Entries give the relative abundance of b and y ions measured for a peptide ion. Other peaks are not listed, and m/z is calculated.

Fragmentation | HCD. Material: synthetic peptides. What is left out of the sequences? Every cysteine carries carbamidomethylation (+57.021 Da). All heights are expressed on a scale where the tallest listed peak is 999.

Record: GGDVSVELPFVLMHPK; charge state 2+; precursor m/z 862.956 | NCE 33
115.050 34 b2
147.113 103 y1
230.077 446 b3
244.166 227 y2
329.146 122 b4
381.224 240 y3
416.178 132 b5
484.773 56 y8^2+
512.265 132 y4
515.246 57 b6
541.315 22 y9^2+
625.349 129 y5
644.289 65 b7
724.417 88 y6
854.425 34 b9
871.486 87 y7
968.539 999 y8
1081.623 272 y9
1100.562 63 b11
1210.665 423 y10
1213.646 27 b12
1309.734 149 y11
1396.766 296 y12

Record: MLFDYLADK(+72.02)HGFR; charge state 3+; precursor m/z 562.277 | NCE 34
175.119 184 y1
245.132 270 b2
258.638 34 y4^2+
322.187 63 y2
358.696 101 y5^2+
379.209 300 y3
416.209 66 y6^2+
451.728 150 y7^2+
508.270 217 y8^2+
516.268 290 y4
589.801 188 y9^2+
647.315 172 y10^2+
716.384 413 y5
720.849 191 y11^2+
777.391 23 y12^2+
831.411 427 y6
902.448 999 y7
1015.532 398 y8
1178.595 151 y9
1293.622 137 y10

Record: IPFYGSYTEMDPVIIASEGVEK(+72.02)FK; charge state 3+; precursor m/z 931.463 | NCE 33
147.113 473 y1
211.144 386 b2
294.181 722 y2
358.213 166 b3
494.297 318 y3
498.256 323 y8^2+
623.340 387 y4
722.408 163 y5
779.430 751 y6
828.393 205 b7
908.472 165 y7
929.440 183 b8
932.474 410 y16^2+
995.504 819 y8
1058.483 364 b9
1066.542 844 y9
1179.626 620 y10
1189.523 150 b10
1304.550 999 b11
1500.672 251 b13